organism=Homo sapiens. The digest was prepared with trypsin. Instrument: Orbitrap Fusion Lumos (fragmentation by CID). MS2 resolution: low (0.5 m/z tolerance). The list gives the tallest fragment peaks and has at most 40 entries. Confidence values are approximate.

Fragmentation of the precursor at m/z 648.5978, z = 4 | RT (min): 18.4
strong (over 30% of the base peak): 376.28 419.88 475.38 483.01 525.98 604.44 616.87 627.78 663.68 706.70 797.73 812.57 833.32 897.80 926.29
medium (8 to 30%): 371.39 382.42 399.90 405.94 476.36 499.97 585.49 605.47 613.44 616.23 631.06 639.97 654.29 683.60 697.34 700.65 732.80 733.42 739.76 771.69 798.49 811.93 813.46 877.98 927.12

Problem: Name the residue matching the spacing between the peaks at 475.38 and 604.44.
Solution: For a gap of 129.06, the match is glutamate (E), with residue mass 129.04.

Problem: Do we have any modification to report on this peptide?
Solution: Yes, modified as follows: a TMT 6/10/11-plex tag on the N-terminus, a TMT 6/10/11-plex tag on K2 and a TMT 6/10/11-plex tag on K17.

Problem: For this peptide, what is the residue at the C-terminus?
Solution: Lysine (K)

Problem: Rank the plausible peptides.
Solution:
- (tmt)-NK(tmt)HPDEDAVEAEGHEVK(tmt) (prob. 99%)

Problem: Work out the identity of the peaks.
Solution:
371.39  y4^2
376.28  y1
399.90  y5^2
419.88  b3^2
475.38  y2
476.36  y2+i
499.97  y7^2
525.98  b5^2
585.49  y14^3
604.44  y3
605.47  y3+i
663.68  b14^3
683.60  b8^2 or b2-18
706.70  y11^2 or b15^3
732.80  b9^2
771.69  y12^2
797.73  b10^2
833.32  b11^2
897.80  b12^2
926.29  b13^2

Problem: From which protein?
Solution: Serine/threonine-protein phosphatase 4 regulatory subunit 2 (PPP4R2, Q9NY27), residues 230 to 246.

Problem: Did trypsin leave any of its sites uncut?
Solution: The enzyme failed to cut after K2, giving a count of 1.

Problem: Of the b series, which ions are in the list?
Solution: b3, b5, b9, b10, b11, b12, b13 and b14.

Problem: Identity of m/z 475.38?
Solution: It is y2 at m/z 475.38: the last 2 residues (VK), charge 1+.